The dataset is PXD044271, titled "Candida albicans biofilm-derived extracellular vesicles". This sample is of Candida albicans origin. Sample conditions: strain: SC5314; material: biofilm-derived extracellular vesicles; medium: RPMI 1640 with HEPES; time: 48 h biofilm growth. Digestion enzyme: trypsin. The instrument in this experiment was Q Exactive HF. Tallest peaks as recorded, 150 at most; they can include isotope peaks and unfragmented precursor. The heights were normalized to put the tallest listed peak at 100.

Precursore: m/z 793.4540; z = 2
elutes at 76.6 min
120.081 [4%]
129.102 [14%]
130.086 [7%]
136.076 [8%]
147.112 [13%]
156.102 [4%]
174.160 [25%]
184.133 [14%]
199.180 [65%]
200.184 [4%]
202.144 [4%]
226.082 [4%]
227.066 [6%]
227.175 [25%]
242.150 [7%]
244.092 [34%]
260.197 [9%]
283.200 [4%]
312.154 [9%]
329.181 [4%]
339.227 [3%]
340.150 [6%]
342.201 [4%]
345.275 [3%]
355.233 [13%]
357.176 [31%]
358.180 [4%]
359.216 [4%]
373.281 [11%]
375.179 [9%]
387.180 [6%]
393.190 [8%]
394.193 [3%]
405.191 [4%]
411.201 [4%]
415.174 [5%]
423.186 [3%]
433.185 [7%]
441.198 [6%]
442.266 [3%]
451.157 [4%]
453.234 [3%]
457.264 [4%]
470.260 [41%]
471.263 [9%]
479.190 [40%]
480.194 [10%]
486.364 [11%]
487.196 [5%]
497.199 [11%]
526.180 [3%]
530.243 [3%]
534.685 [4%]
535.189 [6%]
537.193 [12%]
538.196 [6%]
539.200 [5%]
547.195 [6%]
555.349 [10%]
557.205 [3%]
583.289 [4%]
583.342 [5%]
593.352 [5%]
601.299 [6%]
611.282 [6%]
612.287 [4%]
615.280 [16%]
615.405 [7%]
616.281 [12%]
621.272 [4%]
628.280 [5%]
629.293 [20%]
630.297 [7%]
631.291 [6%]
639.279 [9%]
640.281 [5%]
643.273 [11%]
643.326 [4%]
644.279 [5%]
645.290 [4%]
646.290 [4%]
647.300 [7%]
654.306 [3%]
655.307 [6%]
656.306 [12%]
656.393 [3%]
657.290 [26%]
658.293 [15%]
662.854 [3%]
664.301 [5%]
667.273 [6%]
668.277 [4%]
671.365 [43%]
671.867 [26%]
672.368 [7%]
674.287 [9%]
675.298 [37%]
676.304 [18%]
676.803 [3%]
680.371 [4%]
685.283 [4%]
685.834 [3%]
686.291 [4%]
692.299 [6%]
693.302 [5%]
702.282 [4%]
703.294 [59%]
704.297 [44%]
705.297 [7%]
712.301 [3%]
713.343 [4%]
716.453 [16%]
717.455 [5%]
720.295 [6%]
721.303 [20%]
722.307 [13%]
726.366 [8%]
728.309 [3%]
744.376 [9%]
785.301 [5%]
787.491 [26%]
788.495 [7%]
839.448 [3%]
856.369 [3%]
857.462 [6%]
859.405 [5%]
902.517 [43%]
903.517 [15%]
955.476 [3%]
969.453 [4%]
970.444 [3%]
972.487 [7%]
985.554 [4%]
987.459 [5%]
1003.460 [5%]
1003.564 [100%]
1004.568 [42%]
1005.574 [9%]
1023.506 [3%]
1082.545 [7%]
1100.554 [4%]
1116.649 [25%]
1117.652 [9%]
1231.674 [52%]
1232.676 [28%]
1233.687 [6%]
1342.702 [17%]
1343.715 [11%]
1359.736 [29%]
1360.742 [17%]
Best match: LIQDITDATELLIK [99%]
Modifications: none
Theoretical neutral mass: 1584.8974 Da
Precursor error: -2.5 ppm
Explained intensity: 51%
Cleavages seen: 12 of 13
Protein: Glutamate decarboxylase (FOB64_002994, A0A8H6BZ32)
Taxon: Candida albicans
Stretches of unproven order: none
Fragment annotation: 129.102 y1-H2O, 130.086 y1-NH3, 147.112 y1, 199.180 a2, 200.184 a2 13C, 227.175 b2, 242.150 internal IQ, 244.092 internal QD, 260.197 y2, 355.233 b3, 357.176 internal IQD, 358.180 internal IQD 13C, 373.281 y3, 442.266 a4, 453.234 b4-NH3, 457.264 internal TELL, 470.260 b4, 471.263 b4 13C, 486.364 y4, 555.349 a5, 583.342 b5, 615.405 y5, 671.365 y12-H2O++, 671.867 y12-H2O++ 13C, 672.368 y12-H2O++ 13C2, 680.371 y12++, 716.453 y6, 717.455 y6 13C, 787.491 y7, 788.495 y7 13C, 902.517 y8, 903.517 y8 13C, 985.554 y9-H2O, 1003.564 y9, 1004.568 y9 13C, 1005.574 y9 13C2, 1100.554 b10, 1116.649 y10, 1117.652 y10 13C, 1231.674 y11, 1232.676 y11 13C, 1233.687 y11 13C2, 1342.702 y12-NH3, 1343.715 y12-NH3 13C, 1359.736 y12, 1360.742 y12 13C